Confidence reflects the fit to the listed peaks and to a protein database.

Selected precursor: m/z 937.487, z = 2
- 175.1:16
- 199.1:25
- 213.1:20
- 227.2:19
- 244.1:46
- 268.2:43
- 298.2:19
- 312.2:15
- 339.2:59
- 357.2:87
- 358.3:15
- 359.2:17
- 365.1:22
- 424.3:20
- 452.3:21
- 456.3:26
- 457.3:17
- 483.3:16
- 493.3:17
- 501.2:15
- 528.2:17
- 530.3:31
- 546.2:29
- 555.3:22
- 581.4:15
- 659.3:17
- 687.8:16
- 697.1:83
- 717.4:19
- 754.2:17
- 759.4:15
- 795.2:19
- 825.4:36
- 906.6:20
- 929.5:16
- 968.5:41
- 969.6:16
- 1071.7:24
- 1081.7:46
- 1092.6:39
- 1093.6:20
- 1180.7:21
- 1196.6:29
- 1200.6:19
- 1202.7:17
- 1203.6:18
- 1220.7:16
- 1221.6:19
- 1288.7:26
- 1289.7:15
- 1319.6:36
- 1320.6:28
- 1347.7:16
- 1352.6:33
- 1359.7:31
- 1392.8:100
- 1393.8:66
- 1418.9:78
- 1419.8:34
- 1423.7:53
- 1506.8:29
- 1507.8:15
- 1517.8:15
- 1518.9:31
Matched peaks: 227.2 = b2-NH3 | 244.1 = b2 | 339.2 = b3-H2O | 357.2 = b3 | 358.3 = b3 iso1 | 456.3 = b4 | 493.3 = y4-NH3 | 555.3 = b5 | 581.4 = y5 | 759.4 = y14++ | 906.6 = y8 | 968.5 = b9 | 969.6 = b9 iso1 | 1092.6 = y10 | 1093.6 = y10 iso1 | 1203.6 = y11-NH3 | 1220.7 = y11 | 1319.6 = y12 | 1320.6 = y12 iso1 | 1347.7 = b13-NH3 | 1418.9 = y13 | 1419.8 = y13 iso1 | 1517.8 = y14
Candidate: NELVVVQGESHTALYSK
ID confidence: confident
Mods: none | Bond coverage: 8 of 16

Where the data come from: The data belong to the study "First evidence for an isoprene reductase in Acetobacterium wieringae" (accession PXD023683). Conditions of this sample: organism: enrichment culture (Acetobacterium wieringae and Comamonas sp.); material: cells; medium: H2/bicarbonate minimal medium; treatment: isoprene; time: 10 days. The protease here was trypsin. MS/MS on Orbitrap Fusion Lumos, fragmentation by HCD. Fragment m/z values are accurate only to about 0.5.